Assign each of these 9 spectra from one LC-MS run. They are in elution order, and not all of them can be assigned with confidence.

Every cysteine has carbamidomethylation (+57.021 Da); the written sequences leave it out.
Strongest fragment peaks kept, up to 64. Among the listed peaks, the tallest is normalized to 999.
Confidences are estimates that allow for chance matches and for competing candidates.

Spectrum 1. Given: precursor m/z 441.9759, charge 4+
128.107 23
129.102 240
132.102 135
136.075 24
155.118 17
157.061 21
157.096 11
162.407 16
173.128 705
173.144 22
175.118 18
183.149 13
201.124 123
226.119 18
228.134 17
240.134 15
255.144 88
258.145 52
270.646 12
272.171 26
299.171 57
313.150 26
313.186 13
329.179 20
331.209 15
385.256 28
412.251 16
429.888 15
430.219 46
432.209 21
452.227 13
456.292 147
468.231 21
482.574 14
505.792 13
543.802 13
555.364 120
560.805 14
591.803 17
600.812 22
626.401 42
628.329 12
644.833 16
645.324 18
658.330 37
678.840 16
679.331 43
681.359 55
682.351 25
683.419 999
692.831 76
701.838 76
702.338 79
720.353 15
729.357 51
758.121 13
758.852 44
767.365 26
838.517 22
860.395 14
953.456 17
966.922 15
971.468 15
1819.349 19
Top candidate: SDKTKDCNRPISMVL via the M+1 peak
Assignment confidence: 0.75
Assigned peaks: 132.10 y1, 313.15 b3-H2O, 432.21 b4, 468.23 b12(3+), 658.33 b11(2+), 692.83 b12-H2O(2+), 701.84 b12(2+), 702.34 b12(2+) isotope, 758.85 b13-NH3(2+), 767.37 b13(2+)

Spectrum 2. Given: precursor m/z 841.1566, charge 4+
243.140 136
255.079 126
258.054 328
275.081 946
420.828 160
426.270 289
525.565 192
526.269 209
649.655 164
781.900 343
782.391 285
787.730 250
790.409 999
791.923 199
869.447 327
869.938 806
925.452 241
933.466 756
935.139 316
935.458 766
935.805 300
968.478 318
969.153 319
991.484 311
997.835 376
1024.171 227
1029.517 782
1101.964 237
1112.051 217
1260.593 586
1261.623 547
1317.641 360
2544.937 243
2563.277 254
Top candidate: CNPSVGLICHNKDQGTPPICYNYEIRVR via the M+1 peak
Assignment confidence: 0.90
Modified residues: only the fixed ones
Assigned peaks: 258.05 b2-NH3, 275.08 b2, 781.90 y12-NH3(2+), 790.41 y12(2+), 869.45 y14(2+), 933.47 y15(2+), 935.14 y23(3+), 1029.52 y26(3+), 1112.05 y18(2+), 1260.59 y20(2+)

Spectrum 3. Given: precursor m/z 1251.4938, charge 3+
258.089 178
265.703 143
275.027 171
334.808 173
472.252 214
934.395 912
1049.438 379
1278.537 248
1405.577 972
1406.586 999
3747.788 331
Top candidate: QFCYKTCPYNMEYQECGSPCVDTCSNPEAR via the M+1 peak
Assignment confidence: 0.55
Assigned peaks: 258.09 internal-CP, 472.25 y4, 934.40 y8, 1049.44 y9, 1405.58 y12, 1406.59 y12 isotope

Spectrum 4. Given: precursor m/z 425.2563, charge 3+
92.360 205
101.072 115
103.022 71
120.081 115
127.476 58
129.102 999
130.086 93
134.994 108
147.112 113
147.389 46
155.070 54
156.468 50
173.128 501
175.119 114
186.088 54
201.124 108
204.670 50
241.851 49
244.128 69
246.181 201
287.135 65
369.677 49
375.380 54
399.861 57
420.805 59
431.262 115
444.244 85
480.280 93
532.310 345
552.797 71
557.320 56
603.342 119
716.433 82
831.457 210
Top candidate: ISLKDLATGQVK via the M+1 peak
Assignment confidence: 0.99
Modified residues: none
Assigned peaks: 101.07 immonium Q, 129.10 y1-H2O, 130.09 y1-NH3, 147.11 y1, 173.13 a2, 186.09 internal-GQ, 201.12 b2, 244.13 internal-KD, 246.18 y2, 287.14 internal-TGQ, 431.26 y4, 444.24 internal-SLKD, 480.28 y9(2+), 532.31 y5, 603.34 y6, 716.43 y7, 831.46 y8

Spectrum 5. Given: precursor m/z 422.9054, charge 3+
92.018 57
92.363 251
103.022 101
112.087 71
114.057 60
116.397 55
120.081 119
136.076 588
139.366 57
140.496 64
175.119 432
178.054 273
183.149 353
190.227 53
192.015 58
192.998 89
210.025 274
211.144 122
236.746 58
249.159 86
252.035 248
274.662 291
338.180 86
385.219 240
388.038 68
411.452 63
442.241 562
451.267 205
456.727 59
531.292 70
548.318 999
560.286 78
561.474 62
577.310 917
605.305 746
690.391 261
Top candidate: RIDGYLPLYR via the M+1 peak
Assignment confidence: 0.99
Modified residues: none
Assigned peaks: 112.09 immonium R-NH3, 136.08 immonium Y, 175.12 y1, 183.15 internal-LP-CO, 211.14 internal-LP, 274.66 y4(2+), 338.18 y2, 385.22 b3, 442.24 b4, 451.27 y3, 531.29 y4-NH3, 548.32 y4, 577.31 a5, 605.31 b5

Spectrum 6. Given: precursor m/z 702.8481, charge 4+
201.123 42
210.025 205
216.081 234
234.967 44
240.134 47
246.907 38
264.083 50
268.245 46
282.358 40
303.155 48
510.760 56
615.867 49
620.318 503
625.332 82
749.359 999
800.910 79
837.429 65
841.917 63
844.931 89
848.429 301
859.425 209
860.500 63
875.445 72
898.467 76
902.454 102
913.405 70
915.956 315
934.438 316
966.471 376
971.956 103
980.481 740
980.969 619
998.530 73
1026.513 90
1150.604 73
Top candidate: NAQTTFRDPVRELSTNEVESMNLR via the M+1 peak
Assignment confidence: 0.60
Assigned peaks: 201.12 internal-LS, 620.32 y5, 749.36 y6, 848.43 y7, 915.96 b16(2+), 934.44 b8, 980.48 b17(2+)

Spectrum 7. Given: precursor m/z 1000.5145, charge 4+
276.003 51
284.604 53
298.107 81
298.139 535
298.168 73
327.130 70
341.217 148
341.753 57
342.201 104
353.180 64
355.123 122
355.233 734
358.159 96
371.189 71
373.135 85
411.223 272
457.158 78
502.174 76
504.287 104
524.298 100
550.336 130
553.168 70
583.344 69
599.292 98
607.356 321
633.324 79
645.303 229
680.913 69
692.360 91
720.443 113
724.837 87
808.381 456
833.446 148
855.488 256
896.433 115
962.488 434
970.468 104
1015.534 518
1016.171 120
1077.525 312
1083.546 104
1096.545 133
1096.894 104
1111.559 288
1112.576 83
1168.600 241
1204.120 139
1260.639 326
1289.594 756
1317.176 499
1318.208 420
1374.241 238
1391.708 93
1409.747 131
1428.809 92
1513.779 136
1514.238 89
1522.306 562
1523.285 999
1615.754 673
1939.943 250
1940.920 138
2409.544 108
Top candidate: LQIVEEGGEPEAIINALGPKPNIPAGTPDDETVERSNK via the M+1 peak
Assignment confidence: 0.90
Modified residues: none
Assigned peaks: 298.14 internal-PEA, 341.22 internal-QIV, 342.20 internal-IVE, 355.23 b3, 358.16 internal-VEE, 373.14 internal-EEGG, 411.22 internal-PEAI, 457.16 internal-PDDE, 504.29 y4, 550.34 internal-PKPNI, 583.34 b5, 633.32 y5, 645.30 y11(2+), 808.38 y15(2+), 833.45 y7, 962.49 y8, 970.47 y18(2+), 1077.53 y9, 1111.56 y21(2+), 1260.64 y24(2+), 1289.59 y11, 1317.18 y25(2+), 1513.78 y29-NH3(2+), 1615.75 y15, 1939.94 y18

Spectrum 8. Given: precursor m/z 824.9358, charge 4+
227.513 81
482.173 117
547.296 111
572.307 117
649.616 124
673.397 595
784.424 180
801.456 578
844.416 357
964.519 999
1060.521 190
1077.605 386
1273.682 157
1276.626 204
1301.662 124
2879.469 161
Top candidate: GDLKASCVFGQLPKFEDGGLVLYQSNAILR via the M+1 peak
Assignment confidence: 0.60
Assigned peaks: 572.31 b6, 673.40 y6, 784.42 y7-NH3, 801.46 y7, 964.52 y8, 1060.52 b20(2+), 1077.61 y9, 1273.68 y23-H2O(2+), 1276.63 b12

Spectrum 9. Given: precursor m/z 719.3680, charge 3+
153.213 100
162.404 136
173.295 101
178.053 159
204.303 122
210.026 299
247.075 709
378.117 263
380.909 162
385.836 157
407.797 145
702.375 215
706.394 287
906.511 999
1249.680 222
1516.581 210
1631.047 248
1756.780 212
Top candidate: MDMLLDSVETISIFQQKR via the M+2 peak
Assignment confidence: 0.90
Modified residues: none
Assigned peaks: 247.08 b2, 378.12 b3, 706.39 y5, 906.51 y7, 1249.68 y10

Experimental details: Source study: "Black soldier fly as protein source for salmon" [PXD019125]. The analysed material came from Salmo salar. Skin mucus soluble protein (20 µg in PBS, pH 8 with ammonium bicarbonate) digested with trypsin overnight; nanoLC (Ultimate 3000) coupled to Q Exactive LC-MS/MS; MaxQuant label-free (MaxLFQ) quantification against salmon proteome. The sample: material: skin mucus; time: 7 weeks of feeding. Cleaved with trypsin. Measured on Q Exactive (HCD).